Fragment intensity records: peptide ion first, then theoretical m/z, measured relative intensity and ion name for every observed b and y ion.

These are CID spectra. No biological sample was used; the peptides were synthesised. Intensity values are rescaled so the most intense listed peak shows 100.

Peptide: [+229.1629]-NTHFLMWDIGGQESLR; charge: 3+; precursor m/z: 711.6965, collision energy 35
288.20 1 y2+
291.66 7 b3++
316.67 1 y5++
344.21 2 b1+
345.18 1 y6++
365.20 30 b4++
375.24 6 y3+
421.74 46 b5++
430.24 2 y8++
445.26 3 b2+
487.75 50 y9++
504.28 8 y4+
580.79 28 y10++
582.32 17 b3+
632.34 9 y5+
637.81 100 b8++
646.31 8 y11++
689.36 48 y6+
694.36 64 b9++
722.87 18 b10++
729.39 10 b4+
746.38 78 y7+
751.38 11 b11++
776.38 5 y13++
815.41 12 b12++
842.47 11 b5+
844.91 2 y14++
859.46 30 y8+
879.93 13 b13++
895.44 5 y15++
923.44 6 b14++
973.51 9 b6+
974.49 34 y9+
979.99 13 b15++
1159.59 1 b7+
1160.57 19 y10+
1274.62 2 b8+
1291.61 8 y11+
1404.69 4 y12+

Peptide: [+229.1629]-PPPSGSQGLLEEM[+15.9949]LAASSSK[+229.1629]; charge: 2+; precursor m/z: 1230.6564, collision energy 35
376.28 32 y1+
463.31 26 y2+
550.34 26 y3+
608.36 11 b4+
637.37 95 y4+
649.33 11 y10++
665.38 21 b5+
705.87 11 y11++
708.41 58 y5+
752.41 32 b6+
762.41 11 y12++
779.45 53 y6+
880.47 47 b7+
892.53 42 y7+
898.47 11 y15++
926.98 63 y16++
937.49 21 b8+
970.50 11 y17++
1039.57 32 y8+
1050.58 53 b9+
1067.55 16 y19++
1163.66 100 b10+
1168.61 53 y9+
1292.70 68 b11+
1297.65 21 y10+
1410.73 16 y11+
1421.75 63 b12+
1523.82 11 y12+
1568.78 11 b13+
1580.84 21 y13+
1681.87 21 b14+
1708.90 11 y14+
1752.90 32 b15+
1823.94 32 b16+
1852.95 5 y16+
1910.97 5 b17+

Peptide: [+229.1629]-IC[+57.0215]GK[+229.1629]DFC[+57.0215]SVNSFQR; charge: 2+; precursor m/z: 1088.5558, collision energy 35
343.25 6 b1+
537.28 9 y4+
651.32 6 y5+
713.86 6 b8++
750.39 11 y6+
820.42 6 b10++
837.42 20 y7+
917.56 29 b4+
937.47 6 b12++
997.45 9 y8+
1001.50 40 b13++
1032.59 100 b5+
1144.52 77 y9+
1179.66 3 b6+
1259.55 6 y10+
1426.72 6 b8+
1525.79 3 b9+
1639.83 3 b10+
1673.83 9 y12+
1726.87 6 b11+
1833.86 11 y13+

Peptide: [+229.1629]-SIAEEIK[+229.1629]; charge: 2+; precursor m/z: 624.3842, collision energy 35
317.20 55 b1+
376.28 80 y1+
430.29 53 b2+
489.36 89 y2+
501.32 46 b3+
618.40 30 y3+
630.37 48 b4+
747.45 49 y4+
759.41 100 b5+
818.48 97 y5+
872.49 48 b6+
931.57 44 y6+

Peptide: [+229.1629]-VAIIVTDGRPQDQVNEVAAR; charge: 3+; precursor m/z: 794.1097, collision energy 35
329.24 4 b1+
400.28 5 b2+
416.26 4 y4+
513.36 7 b3+
577.86 7 b9++
613.81 4 y11++
626.44 7 b4+
659.35 1 y6+
690.41 1 b11++
720.37 100 y13++
725.51 6 b5+
747.93 20 b12++
758.42 2 y7+
777.88 1 y14++
811.96 2 b13++
826.56 2 b6+
828.41 1 y15++
861.49 4 b14++
877.94 2 y16++
886.47 17 y8+
918.51 2 b15++
934.48 5 y17++
941.59 28 b7+
983.03 10 b16++
991.03 6 y18++
1001.50 2 y9+
1026.55 14 y19++
1032.57 3 b17++
1068.09 5 b18++
1103.61 4 b19++
1226.61 5 y11+

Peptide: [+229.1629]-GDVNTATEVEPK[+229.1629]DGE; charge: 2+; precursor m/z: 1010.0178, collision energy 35
320.11 1 y3+
402.22 14 b2+
501.29 4 b3+
615.33 9 b4+
616.81 1 y9++
652.33 1 y10++
677.37 1 y4+
716.38 7 b5+
774.42 59 y5+
787.41 7 b6+
809.41 1 y13++
850.47 16 b12++
866.93 12 y14++
888.46 11 b7+
903.46 20 y6+
907.98 100 b13++
936.49 7 b14++
1002.53 1 y7+
1017.51 10 b8+
1116.57 15 b9+
1131.57 4 y8+
1232.62 9 y9+
1245.62 38 b10+
1303.66 5 y10+
1404.71 4 y11+
1518.75 4 y12+
1617.82 6 y13+

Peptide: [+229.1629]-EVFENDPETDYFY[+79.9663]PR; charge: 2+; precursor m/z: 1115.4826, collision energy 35
359.21 5 b1+
458.28 5 b2+
515.20 3 y3+
605.35 6 b3+
662.27 4 y4+
734.39 8 b4+
748.79 3 y11++
813.31 1 y12++
825.33 37 y5+
848.44 6 b5+
886.85 5 y13++
936.38 1 y14++
940.36 5 y6+
963.46 100 b6+
1041.41 11 y7+
1060.51 4 b7+
1170.45 6 y8+
1189.56 6 b8+
1267.50 67 y9+
1290.61 2 b9+
1382.53 3 y10+
1405.63 20 b10+
1496.57 4 y11+
1568.70 3 b11+
1715.76 2 b12+
1772.68 4 y13+
1871.75 2 y14+
1958.79 3 b13+

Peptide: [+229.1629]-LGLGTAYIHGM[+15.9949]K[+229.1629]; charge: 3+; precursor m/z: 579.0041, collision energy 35
359.20 77 y4++
376.28 38 y1+
415.74 15 y5++
513.36 8 b3+
523.31 23 y2+
570.38 31 b4+
606.85 46 b10++
611.83 8 y9++
671.43 8 b5+
680.37 15 b11++
696.88 15 y11++
717.39 62 y4+
742.47 69 b6+
830.48 8 y5+
905.53 85 b7+
1018.61 100 b8+

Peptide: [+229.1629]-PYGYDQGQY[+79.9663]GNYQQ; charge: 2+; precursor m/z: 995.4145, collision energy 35
438.20 5 y3+
490.29 28 b2+
547.31 5 b3+
552.24 12 y4+
609.26 42 y5+
710.37 35 b4+
825.40 35 b5+
852.29 77 y6+
953.46 63 b6+
980.35 15 y7+
1010.48 8 b7+
1037.37 42 y8+
1138.54 100 b8+
1165.43 8 y9+
1280.46 27 y10+
1381.57 73 b9+
1438.59 15 b10+
1443.52 2 y11+
1500.54 12 y12+
1552.63 17 b11+
1715.69 37 b12+
1843.75 7 b13+

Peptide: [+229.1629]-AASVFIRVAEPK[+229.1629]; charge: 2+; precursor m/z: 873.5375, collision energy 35
301.21 9 b1+
372.24 8 b2+
376.28 21 y1+
459.28 11 b3+
473.33 100 y2+
487.80 4 b7++
537.34 2 b8++
558.34 16 b4+
572.86 4 b9++
594.87 3 y8++
602.37 9 y3+
637.38 37 b10++
644.40 6 y9++
673.41 11 y4+
685.90 6 b11++
687.92 7 y10++
705.41 18 b5+
723.44 8 y11++
772.48 12 y5+
818.50 14 b6+
928.58 9 y6+
974.60 9 b7+
1041.66 7 y7+
1073.67 5 b8+
1144.70 16 b9+
1188.73 16 y8+
1273.75 96 b10+
1287.80 6 y9+
1370.80 4 b11+
1374.83 9 y10+
1445.87 8 y11+

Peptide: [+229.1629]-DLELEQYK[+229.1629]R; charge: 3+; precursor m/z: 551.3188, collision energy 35
175.12 5 y1+
345.20 17 b1+
348.22 4 y3++
412.25 100 y4++
458.28 9 b2+
476.77 3 y5++
532.38 3 y2+
533.32 85 y6++
587.32 56 b3+
597.84 7 y7++
654.38 55 y8++
700.41 22 b4+
739.42 54 b8++
823.50 2 y4+
829.45 39 b5+
957.51 5 b6+
1120.57 1 b7+

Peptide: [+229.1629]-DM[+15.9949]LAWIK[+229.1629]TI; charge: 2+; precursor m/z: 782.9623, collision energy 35
345.20 28 b1+
445.29 1 y5++
492.23 13 b2+
537.35 2 y7++
590.41 52 y3+
605.32 48 b3+
610.87 2 y8++
666.89 83 b7++
676.35 33 b4+
703.49 53 y4+
717.41 100 b8++
862.43 25 b5+
889.57 47 y5+
960.61 31 y6+
975.52 21 b6+
1073.69 13 y7+
1220.73 14 y8+

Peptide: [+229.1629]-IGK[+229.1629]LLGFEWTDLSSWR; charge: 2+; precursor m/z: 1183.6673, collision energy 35
343.25 3 b1+
361.20 3 y2+
400.28 3 b2+
448.23 2 y3+
535.26 10 y4+
648.35 100 y5+
658.92 8 b8++
692.32 2 y11++
751.96 3 b9++
757.53 44 b3+
763.37 9 y6+
802.48 8 b10++
860.00 25 b11++
864.42 11 y7+
870.62 41 b4+
916.54 17 b12++
960.06 7 b13++
983.70 51 b5+
1003.57 7 b14++
1012.54 44 y15++
1040.72 26 b6+
1050.50 58 y8+
1096.61 12 b15++
1187.79 7 b7+
1316.83 44 b8+
1326.61 9 y10+
1383.63 53 y11+
1496.72 30 y12+
1502.91 9 b9+
1603.96 7 b10+
1609.80 18 y13+
1718.99 100 b11+
1832.07 6 b12+
1919.10 5 b13+